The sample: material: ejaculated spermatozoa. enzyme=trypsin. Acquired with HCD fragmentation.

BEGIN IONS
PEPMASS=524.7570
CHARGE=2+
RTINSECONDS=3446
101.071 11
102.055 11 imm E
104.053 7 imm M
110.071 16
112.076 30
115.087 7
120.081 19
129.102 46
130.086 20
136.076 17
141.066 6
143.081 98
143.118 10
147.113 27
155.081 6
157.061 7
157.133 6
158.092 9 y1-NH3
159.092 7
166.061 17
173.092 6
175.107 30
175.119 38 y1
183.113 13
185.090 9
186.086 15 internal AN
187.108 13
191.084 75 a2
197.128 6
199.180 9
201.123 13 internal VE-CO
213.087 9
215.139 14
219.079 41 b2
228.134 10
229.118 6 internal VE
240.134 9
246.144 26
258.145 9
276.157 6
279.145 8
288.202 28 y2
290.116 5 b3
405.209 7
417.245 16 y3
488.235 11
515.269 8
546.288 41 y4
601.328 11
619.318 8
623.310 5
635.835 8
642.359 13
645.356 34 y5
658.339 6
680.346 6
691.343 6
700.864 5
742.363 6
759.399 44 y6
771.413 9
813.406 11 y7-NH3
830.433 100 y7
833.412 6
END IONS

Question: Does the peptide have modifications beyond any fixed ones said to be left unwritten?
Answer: Modifications to report: none.

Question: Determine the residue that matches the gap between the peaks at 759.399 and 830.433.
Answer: The spacing comes out at 71.034. That corresponds to alanine (A), residue mass 71.037.

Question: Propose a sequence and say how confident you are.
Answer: SMANVEELR
Match probability: 99%

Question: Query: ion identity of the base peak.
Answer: The signal at m/z 830.433 corresponds to y7, namely the last 7 residues (ANVEELR), charge 1+.

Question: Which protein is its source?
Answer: Cilia- and flagella-associated protein 58 (CFAP58, Q5T655), residues 672 to 680.